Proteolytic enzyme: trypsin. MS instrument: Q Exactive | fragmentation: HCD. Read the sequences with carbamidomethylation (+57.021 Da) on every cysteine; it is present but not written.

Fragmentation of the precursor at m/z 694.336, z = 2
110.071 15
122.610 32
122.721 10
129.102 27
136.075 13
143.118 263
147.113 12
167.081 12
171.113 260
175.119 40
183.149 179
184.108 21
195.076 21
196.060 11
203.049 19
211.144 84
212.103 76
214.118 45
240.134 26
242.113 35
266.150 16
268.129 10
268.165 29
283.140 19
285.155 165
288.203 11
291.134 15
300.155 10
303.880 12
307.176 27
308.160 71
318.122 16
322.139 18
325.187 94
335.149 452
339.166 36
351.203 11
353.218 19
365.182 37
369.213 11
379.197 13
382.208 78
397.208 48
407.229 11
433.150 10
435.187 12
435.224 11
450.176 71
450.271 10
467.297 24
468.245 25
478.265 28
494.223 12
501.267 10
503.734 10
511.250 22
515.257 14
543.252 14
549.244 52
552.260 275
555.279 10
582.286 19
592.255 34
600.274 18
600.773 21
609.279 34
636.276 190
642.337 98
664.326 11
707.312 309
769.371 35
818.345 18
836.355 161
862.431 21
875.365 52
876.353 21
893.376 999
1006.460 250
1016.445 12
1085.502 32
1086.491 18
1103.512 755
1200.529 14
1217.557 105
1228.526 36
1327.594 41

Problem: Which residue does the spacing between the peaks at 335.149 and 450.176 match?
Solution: The gap amounts to 115.027; the matching residue is aspartate (D) at residue mass 115.027.

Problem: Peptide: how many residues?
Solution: The peptide is 13 residues long.

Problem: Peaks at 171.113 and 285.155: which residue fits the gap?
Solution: Peak-to-peak difference 114.042; matches asparagine (N), residue mass 114.043.

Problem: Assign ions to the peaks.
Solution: y8 (893.376); y10 (1103.512); y2 (335.149); y6 (707.312); y10(2+) (552.260); a2 (143.118); b2 (171.113); y9 (1006.460); y5 (636.276); int(PL-CO) (183.149); b3 (285.155); y7 (836.355); y11 (1217.557); int(NPL) (325.187); int(PL) (211.144); b4 (382.208); int(NP) (212.103); y3 (450.176); y4 (549.244); y8-H2O (875.365); int(PLGE) (397.208); int(VN) (214.118); y1 (175.119); b4-NH3 (365.182); y11(2+) (609.279); y10-H2O (1085.502); int(PLG) (268.165); b5-NH3 (478.265); int(PLGEA) (468.245); int(NP-CO) (184.108); y11-NH3(2+) (600.773); y8-NH3 (876.353); y10-NH3 (1086.491); y11-H2O(2+) (600.274); y7-H2O (818.345); y2-NH3 (318.122); y10-H2O(2+) (543.252); y11-NH3 (1200.529); b7-NH3 (664.326); y3-NH3 (433.150); int(PLGEAS) (555.279); int(LGE) (300.155); y9(2+) (503.734); b3-NH3 (268.129)

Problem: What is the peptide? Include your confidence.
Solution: AVNPLGEASVDCR, almost certain, 99%

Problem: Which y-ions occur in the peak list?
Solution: y1, y2, y3, y4, y5, y6, y7, y8, y9, y10 and y11.